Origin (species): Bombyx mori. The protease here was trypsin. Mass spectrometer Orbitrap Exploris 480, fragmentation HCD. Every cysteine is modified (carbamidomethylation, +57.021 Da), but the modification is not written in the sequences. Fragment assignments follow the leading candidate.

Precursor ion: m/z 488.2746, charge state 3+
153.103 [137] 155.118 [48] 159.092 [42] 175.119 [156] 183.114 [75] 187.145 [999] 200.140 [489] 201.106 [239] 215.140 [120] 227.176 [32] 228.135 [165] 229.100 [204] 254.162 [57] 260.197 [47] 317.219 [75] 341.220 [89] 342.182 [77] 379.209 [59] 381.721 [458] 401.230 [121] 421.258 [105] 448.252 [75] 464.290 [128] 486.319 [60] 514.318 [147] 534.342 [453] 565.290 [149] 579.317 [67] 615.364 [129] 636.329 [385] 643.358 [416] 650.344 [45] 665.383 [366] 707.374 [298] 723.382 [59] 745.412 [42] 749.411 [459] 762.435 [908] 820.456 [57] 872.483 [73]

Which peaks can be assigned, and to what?
mz,ion
260.197,y2
317.219,y3
464.290,y4
579.317,y5
650.344,y6
707.374,y7
820.456,y8
254.162,b2
401.230,b3
514.318,b4
643.358,b5
565.290,b10-NH3^2
486.319,a4
615.364,a5

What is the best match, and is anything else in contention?
RPFLEIGADFGLK
Confidence: 0.99
Other candidates: nothing close

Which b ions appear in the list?
b2, b3, b4 and b5.

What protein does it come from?
Carboxylic ester hydrolase (A0A8R2DK92), residues 507 to 519 (not unique: other genes encoding it, 1).

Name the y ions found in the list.
y2, y3, y4, y5, y6, y7 and y8.